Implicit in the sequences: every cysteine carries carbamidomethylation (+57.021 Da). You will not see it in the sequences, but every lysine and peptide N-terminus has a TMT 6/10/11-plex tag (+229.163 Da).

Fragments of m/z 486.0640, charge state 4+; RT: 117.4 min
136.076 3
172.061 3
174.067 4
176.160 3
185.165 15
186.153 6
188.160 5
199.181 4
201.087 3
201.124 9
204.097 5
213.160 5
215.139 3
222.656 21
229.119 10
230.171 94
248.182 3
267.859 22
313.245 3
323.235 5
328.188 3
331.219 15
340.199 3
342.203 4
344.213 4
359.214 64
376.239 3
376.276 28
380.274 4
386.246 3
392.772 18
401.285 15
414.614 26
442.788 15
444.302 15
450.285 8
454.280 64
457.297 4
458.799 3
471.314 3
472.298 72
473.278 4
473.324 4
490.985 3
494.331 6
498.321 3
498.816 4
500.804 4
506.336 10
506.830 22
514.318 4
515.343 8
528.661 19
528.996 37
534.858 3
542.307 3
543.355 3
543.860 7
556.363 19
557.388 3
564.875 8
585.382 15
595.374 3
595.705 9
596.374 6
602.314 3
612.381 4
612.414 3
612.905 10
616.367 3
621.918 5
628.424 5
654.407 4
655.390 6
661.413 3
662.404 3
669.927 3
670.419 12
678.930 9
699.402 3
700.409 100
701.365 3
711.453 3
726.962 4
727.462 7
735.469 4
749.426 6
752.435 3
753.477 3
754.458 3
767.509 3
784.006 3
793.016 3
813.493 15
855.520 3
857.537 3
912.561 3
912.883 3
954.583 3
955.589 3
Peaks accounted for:
376.276: y1
323.235: y3++
401.285: y4++
267.859: y4+++
458.799: y5++
515.343: y6++
564.875: y7++
414.614: y8+++
678.930: y9++
735.469: y10++
359.214: b1
472.298: b2
585.382: b3
700.409: b4
813.493: b5
912.561: b6
392.772: y4-NH3++
450.285: y5-NH3++
506.336: y6-H2O++
506.830: y6-NH3++
556.363: y7-NH3++
612.414: y8-H2O++
612.905: y8-NH3++
669.927: y9-H2O++
670.419: y9-NH3++
726.962: y10-NH3++
331.219: a1
444.302: a2
557.388: a3
185.165: internal LV-CO
201.124: internal ID-CO
213.160: internal LV
229.119: internal ID
328.188: internal DLV
342.203: internal IID
230.171: intact tag
727.462: y10-NH3++ 13C
Peptide matches:
1. EIIDLVLDRIRK [secure]
Mods: only the fixed ones | Theoretical neutral mass: 1940.2188 Da | Error: +4.1 ppm | Intensity explained: 65% | Order not shown by the fragments: I10-R11

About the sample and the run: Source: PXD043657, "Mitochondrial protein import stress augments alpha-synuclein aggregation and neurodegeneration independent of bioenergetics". The biological source of the sample is Mus musculus. Sample conditions: material: spinal cord, Triton X-100 insoluble fraction; extract: 0.5% Triton X-100 insoluble fraction. Enzymatic digestion was performed using trypsin. Tandem mass spectra were obtained on Orbitrap Fusion Lumos.